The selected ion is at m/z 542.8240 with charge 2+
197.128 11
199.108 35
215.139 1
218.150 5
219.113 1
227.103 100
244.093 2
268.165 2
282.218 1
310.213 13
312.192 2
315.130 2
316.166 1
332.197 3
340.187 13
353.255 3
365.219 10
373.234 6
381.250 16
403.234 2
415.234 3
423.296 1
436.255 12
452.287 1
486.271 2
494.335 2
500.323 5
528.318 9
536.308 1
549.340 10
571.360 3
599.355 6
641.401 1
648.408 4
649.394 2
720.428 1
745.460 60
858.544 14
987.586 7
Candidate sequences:
1. PEIPVIAFAK - 0.99
Modifications: none; Precursor mass error: +0.6 ppm; Intensity explained: 92%; Organism: Chlorobaculum tepidum; Precursor neutral mass: 1083.633 Da; Order taken from the database: A9-K10
Labelled peaks: 227.103 (b2); 745.460 (y7); 199.108 (a2); 381.250 (PVIA internal); 858.544 (y8); 310.213 (IPV internal); 340.187 (b3); 436.255 (y4); 197.128 (PV internal); 365.219 (y3); 549.340 (y5); 528.318 (PVIAF internal); 987.586 (y9); 599.355 (PVIAFA internal); 373.234 (y7^2+); 218.150 (y2); 648.408 (y6); 332.197 (IAF internal); 403.234 (IAFA internal); 312.192 (a3); 649.394 (b6); 720.428 (b7); 536.308 (b5); 219.113 (AF internal); 423.296 (IPVI internal)

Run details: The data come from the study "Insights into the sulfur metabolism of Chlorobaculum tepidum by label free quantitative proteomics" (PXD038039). The sample material stems from Chlorobaculum tepidum TLS. Conditions of this sample: material: whole cell lysate; time: 20 hours post incubation. Digestion enzyme: trypsin. Fragmentation method: HCD.